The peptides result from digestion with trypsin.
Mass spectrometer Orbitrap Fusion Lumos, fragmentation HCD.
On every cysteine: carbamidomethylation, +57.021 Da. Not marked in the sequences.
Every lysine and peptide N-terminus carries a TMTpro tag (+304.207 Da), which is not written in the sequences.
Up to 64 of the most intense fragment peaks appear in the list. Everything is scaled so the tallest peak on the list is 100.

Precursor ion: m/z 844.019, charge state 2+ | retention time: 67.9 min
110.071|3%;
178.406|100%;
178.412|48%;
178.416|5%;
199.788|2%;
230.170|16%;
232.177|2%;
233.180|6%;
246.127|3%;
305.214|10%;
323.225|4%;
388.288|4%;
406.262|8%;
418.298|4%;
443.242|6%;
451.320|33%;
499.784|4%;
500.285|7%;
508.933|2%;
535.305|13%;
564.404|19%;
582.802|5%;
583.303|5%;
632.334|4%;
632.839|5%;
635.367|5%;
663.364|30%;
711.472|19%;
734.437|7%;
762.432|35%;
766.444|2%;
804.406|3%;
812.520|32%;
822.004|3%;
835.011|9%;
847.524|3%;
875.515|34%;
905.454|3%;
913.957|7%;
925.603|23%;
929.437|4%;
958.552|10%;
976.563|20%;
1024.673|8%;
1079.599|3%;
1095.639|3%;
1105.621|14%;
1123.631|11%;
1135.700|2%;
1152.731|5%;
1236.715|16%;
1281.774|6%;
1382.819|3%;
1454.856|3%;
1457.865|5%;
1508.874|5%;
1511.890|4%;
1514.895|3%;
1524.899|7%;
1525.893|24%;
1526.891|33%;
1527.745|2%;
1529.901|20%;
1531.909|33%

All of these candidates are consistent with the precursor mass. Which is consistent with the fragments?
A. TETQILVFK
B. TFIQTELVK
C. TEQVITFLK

Answer: C

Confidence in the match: 99%
Assignments: 305.214 intact tag | 406.262 b1 | 451.320 y1 | 535.305 b2 | 564.404 y2 | 635.367 a3 | 663.364 b3 | 711.472 y3 | 734.437 a4 | 762.432 b4 | 812.520 y4 | 835.011 precursor-H2O^2 | 847.524 a5 | 875.515 b5 | 925.603 y5 | 958.552 b6-H2O | 976.563 b6 | 1024.673 y6 | 1095.639 a7 | 1105.621 b7-H2O | 1123.631 b7 | 1135.700 y7-NH3 | 1152.731 y7 | 1236.715 b8 | 1281.774 y8